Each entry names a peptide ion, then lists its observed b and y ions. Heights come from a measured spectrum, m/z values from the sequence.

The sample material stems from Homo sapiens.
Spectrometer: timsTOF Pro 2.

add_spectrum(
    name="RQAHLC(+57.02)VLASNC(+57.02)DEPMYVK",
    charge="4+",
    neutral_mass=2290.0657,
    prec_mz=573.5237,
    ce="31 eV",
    peaks=[(246.181, 9, "y2"), (247.135, 12, "b4^2"), (285.167, 10, "b2"), (303.677, 23, "b5^2"), (319.173, 6, "y5^2"), (356.204, 17, "b3"), (383.693, 46, "b6^2"), (383.694, 59, "y6^2"), (409.245, 20, "y3"), (433.227, 100, "b7^2"), (489.769, 53, "b8^2"), (493.263, 25, "b4"), (525.287, 63, "b9^2"), (540.285, 12, "y4"), (568.803, 26, "b10^2"), (606.347, 16, "b5"), (625.825, 9, "b11^2"), (637.338, 50, "y5"), (705.840, 11, "b12^2"), (763.354, 10, "b13^2"), (763.355, 11, "y13^2"), (766.378, 10, "b6"), (766.380, 36, "y6"), (865.446, 21, "b7"), (876.401, 15, "b15^2"), (881.407, 11, "y7"), (941.922, 9, "b16^2"), (978.530, 9, "b8"), (1023.453, 7, "b17^2"), (1041.438, 7, "y8"), (1049.567, 3, "b9"), (1136.599, 6, "b10"), (1155.481, 5, "y9"), (1250.642, 4, "b11")]
)

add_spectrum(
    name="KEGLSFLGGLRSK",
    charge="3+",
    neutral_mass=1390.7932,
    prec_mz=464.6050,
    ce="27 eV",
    peaks=[(234.145, 27, "y2"), (258.145, 18, "b2"), (280.679, 26, "y5^2"), (309.190, 2, "y6^2"), (315.166, 21, "b3"), (331.679, 20, "b6^2"), (365.732, 24, "y7^2"), (390.246, 13, "y3"), (428.250, 18, "b4"), (482.782, 29, "y9^2"), (515.282, 19, "b5"), (560.352, 11, "y5"), (567.835, 27, "y11^2"), (617.373, 100, "y6"), (623.351, 33, "b12^2"), (632.356, 39, "y12^2"), (662.351, 93, "b6"), (730.457, 38, "y7"), (877.525, 25, "y8"), (964.557, 22, "y9")]
)

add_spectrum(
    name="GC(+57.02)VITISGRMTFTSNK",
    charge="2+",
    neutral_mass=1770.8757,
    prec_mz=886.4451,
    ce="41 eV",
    peaks=[(317.128, 96, "b3"), (430.212, 100, "b4"), (449.235, 62, "y4"), (596.304, 99, "y5"), (828.392, 89, "y7"), (1128.547, 47, "y10"), (1176.586, 69, "b11"), (1241.631, 34, "y11"), (1323.655, 71, "b12"), (1342.678, 64, "y12"), (1511.734, 80, "b14"), (1554.831, 67, "y14")]
)

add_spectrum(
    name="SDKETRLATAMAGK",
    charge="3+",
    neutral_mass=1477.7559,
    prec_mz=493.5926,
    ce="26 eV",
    peaks=[(275.171, 100, "y3"), (510.287, 85, "y10^2"), (537.283, 81, "b10^2"), (574.808, 85, "y11^2"), (638.322, 73, "b12^2"), (638.856, 60, "y12^2"), (666.832, 70, "b13^2"), (1204.599, 38, "b11")]
)

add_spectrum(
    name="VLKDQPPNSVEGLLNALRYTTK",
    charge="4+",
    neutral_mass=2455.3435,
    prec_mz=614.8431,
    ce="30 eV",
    peaks=[(213.160, 9, "b2"), (248.160, 8, "y2"), (292.674, 9, "b5^2"), (341.200, 12, "b6^2"), (341.255, 10, "b3"), (349.208, 7, "y3"), (389.727, 8, "b7^2"), (391.232, 7, "y6^2"), (426.751, 2, "y7^2"), (446.748, 32, "b8^2"), (456.282, 13, "b4"), (483.772, 22, "y8^2"), (490.264, 21, "b9^2"), (512.271, 2, "y4"), (539.798, 9, "b10^2"), (540.314, 25, "y9^2"), (584.340, 43, "b5"), (596.856, 9, "y10^2"), (604.320, 8, "b11^2"), (625.367, 34, "y11^2"), (668.373, 5, "y5"), (681.393, 23, "b6"), (689.888, 100, "y12^2"), (739.422, 27, "y13^2"), (781.457, 5, "y6"), (782.938, 45, "y14^2"), (838.454, 4, "b16^2"), (839.960, 29, "y15^2"), (852.494, 11, "y7"), (888.486, 17, "y16^2"), (892.489, 17, "b8"), (894.996, 1, "b17^2"), (937.013, 18, "y17^2"), (966.537, 7, "y8"), (979.521, 11, "b9"), (1001.042, 8, "y18^2"), (1058.555, 11, "y19^2"), (1078.589, 6, "b10"), (1079.621, 11, "y9"), (1105.102, 8, "b20^2"), (1192.705, 5, "y10"), (1249.726, 6, "y11"), (1378.769, 5, "y12")]
)

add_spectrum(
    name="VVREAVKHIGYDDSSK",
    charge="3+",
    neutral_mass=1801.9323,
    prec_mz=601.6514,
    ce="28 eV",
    peaks=[(460.277, 100, "b8^2"), (484.288, 83, "b4"), (551.231, 82, "y5"), (771.316, 19, "y7"), (782.488, 72, "b7"), (884.400, 61, "y8")]
)

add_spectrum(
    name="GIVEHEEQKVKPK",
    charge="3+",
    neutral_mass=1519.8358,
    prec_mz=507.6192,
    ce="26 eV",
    peaks=[(244.166, 30, "y2"), (270.181, 49, "b3"), (364.245, 37, "y6^2"), (372.261, 25, "y3"), (471.329, 39, "y4"), (536.283, 11, "b5"), (561.817, 84, "y9^2"), (575.299, 44, "b10^2"), (599.424, 22, "y5"), (626.338, 31, "y10^2"), (639.346, 35, "b11^2"), (665.325, 21, "b6"), (675.872, 100, "y11^2"), (727.482, 24, "y6"), (794.368, 32, "b7"), (856.525, 20, "y7"), (985.568, 13, "y8")]
)

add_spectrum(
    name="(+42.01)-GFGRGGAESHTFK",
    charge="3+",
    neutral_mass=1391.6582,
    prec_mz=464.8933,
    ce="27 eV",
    peaks=[(294.181, 62, "y2"), (310.164, 6, "y5^2"), (374.685, 81, "y6^2"), (395.229, 56, "y3"), (438.714, 22, "y8^2"), (460.230, 35, "b4"), (499.726, 64, "b10^2"), (517.252, 53, "b5"), (532.288, 5, "y4"), (550.249, 57, "b11^2"), (574.273, 68, "b6"), (619.320, 99, "y5"), (623.784, 68, "b12^2"), (645.310, 99, "b7"), (647.320, 39, "y12^2"), (748.362, 100, "y6"), (774.353, 72, "b8"), (819.400, 53, "y7"), (861.385, 67, "b9"), (933.442, 6, "y9"), (998.444, 23, "b10")]
)

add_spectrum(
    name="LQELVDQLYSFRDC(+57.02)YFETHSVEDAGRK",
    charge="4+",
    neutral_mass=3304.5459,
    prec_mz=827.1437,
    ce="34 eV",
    peaks=[(242.150, 50, "b2"), (371.193, 41, "b3"), (431.272, 66, "y4"), (484.277, 100, "b4"), (499.754, 80, "y9^2"), (614.799, 83, "y11^2"), (698.372, 53, "b6"), (826.430, 31, "b7"), (1304.598, 28, "y21^2")]
)

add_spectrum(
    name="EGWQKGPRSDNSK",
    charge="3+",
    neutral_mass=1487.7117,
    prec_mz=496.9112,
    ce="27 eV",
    peaks=[(348.188, 42, "y3"), (430.715, 68, "y8^2"), (494.762, 79, "y9^2"), (558.791, 65, "y10^2"), (571.273, 100, "b10^2"), (629.304, 47, "b5"), (651.831, 62, "y11^2"), (671.810, 35, "b12^2"), (680.342, 60, "y12^2"), (860.422, 47, "y8"), (988.517, 29, "y9")]
)

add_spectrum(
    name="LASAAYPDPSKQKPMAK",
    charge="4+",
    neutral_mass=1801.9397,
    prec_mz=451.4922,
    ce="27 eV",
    peaks=[(446.243, 35, "y4"), (507.792, 70, "y9^2"), (565.305, 66, "y10^2"), (613.832, 100, "y11^2"), (730.882, 62, "y13^2"), (766.401, 82, "y14^2"), (830.492, 66, "y7"), (917.524, 51, "y8"), (1014.576, 50, "y9")]
)